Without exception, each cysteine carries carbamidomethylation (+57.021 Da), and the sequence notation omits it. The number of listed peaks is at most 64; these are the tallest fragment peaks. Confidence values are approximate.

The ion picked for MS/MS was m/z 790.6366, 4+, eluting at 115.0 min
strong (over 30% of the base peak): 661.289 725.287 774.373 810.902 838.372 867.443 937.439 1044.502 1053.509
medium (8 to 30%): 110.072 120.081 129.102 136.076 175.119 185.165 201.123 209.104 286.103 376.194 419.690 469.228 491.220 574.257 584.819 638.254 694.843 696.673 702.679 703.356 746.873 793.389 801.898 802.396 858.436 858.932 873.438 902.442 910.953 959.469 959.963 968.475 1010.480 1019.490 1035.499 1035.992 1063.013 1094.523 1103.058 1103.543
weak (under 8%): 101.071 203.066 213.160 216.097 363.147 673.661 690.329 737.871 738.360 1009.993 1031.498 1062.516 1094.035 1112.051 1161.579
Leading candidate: QIHEEEIRELQSQISDTSVVLSM[Oxidation]DNSR 99%
PTMs: oxidation on M23 | Elemental formula: C129H215N39O51S | Monoisotopic mass: 3158.5150 Da | Error: +0.7 ppm | Backbone bonds with an ion: 15 of 26 | Protein: Keratin, type II cytoskeletal 8 (Krt8, P11679) | Protein's organism: Mus musculus | Order not shown by the fragments: Q1-R8, E9-Q11, T17-S18, N25-S26
Ions assigned: y6 (725.287), y7 (838.372), y8 (937.439), y6-CH4SO (661.289), b18-H2O^2 (1053.509), y7-CH4SO (774.373), b13^2 (810.902), b14^2 (867.443), b13-NH3^2 (802.396), y8-CH4SO (873.438), b13-H2O^2 (801.898), y5 (638.254), b16^2 (968.475), y4 (491.220), b19-NH3^2 (1103.543), b16-NH3^2 (959.963), b12^2 (746.873), b11^2 (703.356), y7^2 (419.690), b14-NH3^2 (858.932), b17-NH3^2 (1010.480), y3 (376.194), int. VL-CO (185.165), y9-NH3 (1019.490), y1 (175.119), imm. H (110.072), y19^2 (1063.013), b15^2 (910.953), b14-H2O^2 (858.436), b11-NH3^2 (694.843), b16-H2O^2 (959.469), y5-CH4SO (574.257), b15-NH3^2 (902.442), int. IS (201.123), y8^2 (469.228), y6^2 (363.147), b20^2 (1161.579), a1 (101.071), b18^2 (1062.516), b17-H2O^2 (1009.993), b12-H2O^2 (737.871), int. VL (213.160), b19^2 (1112.051), int. SD (203.066), int. QS (216.097), b12-NH3^2 (738.360)

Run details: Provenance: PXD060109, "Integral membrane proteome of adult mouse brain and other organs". In terms of species, the sample is from Mus musculus. The sample: genotype: wild type; material: spleen; extract: integral membrane fraction (carbonate-extracted); time: adult. Digestion enzyme: trypsin.